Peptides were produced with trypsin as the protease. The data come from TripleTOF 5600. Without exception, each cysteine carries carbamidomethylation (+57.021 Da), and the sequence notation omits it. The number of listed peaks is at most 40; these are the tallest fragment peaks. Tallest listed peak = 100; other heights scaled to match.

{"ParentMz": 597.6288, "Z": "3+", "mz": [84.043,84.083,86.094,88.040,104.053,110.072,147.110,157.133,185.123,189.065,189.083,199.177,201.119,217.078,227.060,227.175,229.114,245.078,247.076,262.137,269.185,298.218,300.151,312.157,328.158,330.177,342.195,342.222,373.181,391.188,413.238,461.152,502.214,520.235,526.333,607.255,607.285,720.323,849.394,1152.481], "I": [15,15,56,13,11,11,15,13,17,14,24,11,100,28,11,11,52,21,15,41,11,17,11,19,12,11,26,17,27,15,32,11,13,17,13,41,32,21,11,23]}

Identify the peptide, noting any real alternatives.
DIIAILGMDELSEEDK 0.99

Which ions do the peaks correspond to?
86.094 (imm L/I), 229.114 (b2), 262.137 (y2), 607.255 (y5), 413.238 (b4), 1152.481 (y10), 245.078 (internal DE), 520.235 (y4), 84.043 (imm E-H2O), 147.110 (y1), 247.076 (internal MD), 391.188 (y3), 88.040 (a1), 502.214 (y4-H2O), 526.333 (b5), 849.394 (y7), 461.152 (internal SEED), 104.053 (imm M), 227.175 (internal II)

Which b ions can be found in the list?
b2, b4 and b5.

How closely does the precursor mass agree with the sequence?
Calc. m/z 597.6291, error -0.5 ppm.